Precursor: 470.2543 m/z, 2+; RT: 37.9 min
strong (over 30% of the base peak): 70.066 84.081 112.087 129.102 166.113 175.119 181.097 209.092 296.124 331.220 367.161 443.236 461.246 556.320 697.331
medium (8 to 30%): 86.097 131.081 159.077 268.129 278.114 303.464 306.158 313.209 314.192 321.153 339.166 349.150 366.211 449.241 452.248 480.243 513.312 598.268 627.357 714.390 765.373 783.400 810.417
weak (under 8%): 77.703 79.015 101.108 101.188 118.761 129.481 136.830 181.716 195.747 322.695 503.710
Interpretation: (pyro)-QPSALERR
Probability correct: 99%
Molecular formula: C39H66N14O13; Calculated mass: 938.4934 Da; Share of listed intensity explained: 65%; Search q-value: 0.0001; Organism: Bacillus atrophaeus; Measured neutral mass: 938.494 Da
Peaks accounted for:
175.119 y1
331.220 y2
322.695 y5^2
366.211 y6^2
209.092 b2
296.124 b3
367.161 b4
480.243 b5
313.209 y2-H2O
314.192 y2-NH3
443.236 y3-NH3
556.320 y4-NH3
627.357 y5-NH3
714.390 y6-NH3
278.114 b3-H2O
349.150 b4-H2O
181.097 a2
268.129 a3
339.166 a4
452.248 a5
461.246 precursor-H2O^2
131.081 int(SA-CO)
159.077 int(SA)
70.066 immonium P
86.097 immonium L/I
112.087 immonium R-NH3

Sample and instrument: Sample species: Bacillus atrophaeus ATCC 9372. Conditions of this sample: strain: ATCC 9372; material: spores; extract: SDS-PAGE single band, trypsin digest. The protease here was trypsin. Data acquired on Q Exactive HF.